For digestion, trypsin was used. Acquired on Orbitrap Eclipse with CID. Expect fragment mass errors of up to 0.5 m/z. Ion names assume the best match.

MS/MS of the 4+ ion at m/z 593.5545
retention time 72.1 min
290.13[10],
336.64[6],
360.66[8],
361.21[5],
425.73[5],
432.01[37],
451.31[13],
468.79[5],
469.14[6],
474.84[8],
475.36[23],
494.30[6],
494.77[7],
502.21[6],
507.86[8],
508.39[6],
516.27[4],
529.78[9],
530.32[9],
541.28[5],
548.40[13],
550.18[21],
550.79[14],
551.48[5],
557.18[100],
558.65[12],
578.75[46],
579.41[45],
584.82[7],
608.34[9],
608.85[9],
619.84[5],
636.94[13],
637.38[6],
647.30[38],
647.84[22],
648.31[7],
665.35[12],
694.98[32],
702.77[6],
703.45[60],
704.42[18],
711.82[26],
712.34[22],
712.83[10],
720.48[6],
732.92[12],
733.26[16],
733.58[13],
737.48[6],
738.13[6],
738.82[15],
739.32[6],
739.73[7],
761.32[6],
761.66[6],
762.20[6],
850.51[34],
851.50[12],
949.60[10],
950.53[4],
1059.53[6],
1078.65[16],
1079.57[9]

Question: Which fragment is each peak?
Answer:
* 290.13 = y2
* 516.27 = y4
* 550.18 = y10++
* 578.75 = y11++
* 647.30 = y12++
* 432.01 = y12+++
* 711.82 = y13++
* 761.32 = y14++
* 557.18 = y15+++
* 475.36 = b2
* 703.45 = b4
* 949.60 = b6
* 1078.65 = b7
* 608.34 = b8++
* 636.94 = b9++
* 694.98 = b17+++
* 733.26 = b18+++
* 850.51 = b5 or b14++
* 704.42 = b4 M+1
* 950.53 = b6 M+1
* 1079.57 = b7 M+1

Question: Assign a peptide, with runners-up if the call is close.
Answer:
* [TMTpro]-AVLDFVEHGPGASDRPEDR | very strong, 99%

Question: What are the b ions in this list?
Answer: b2, b4, b6, b7, b8, b9, b17 and b18.

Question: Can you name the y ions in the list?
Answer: y2, y4, y10, y11, y12, y13, y14 and y15.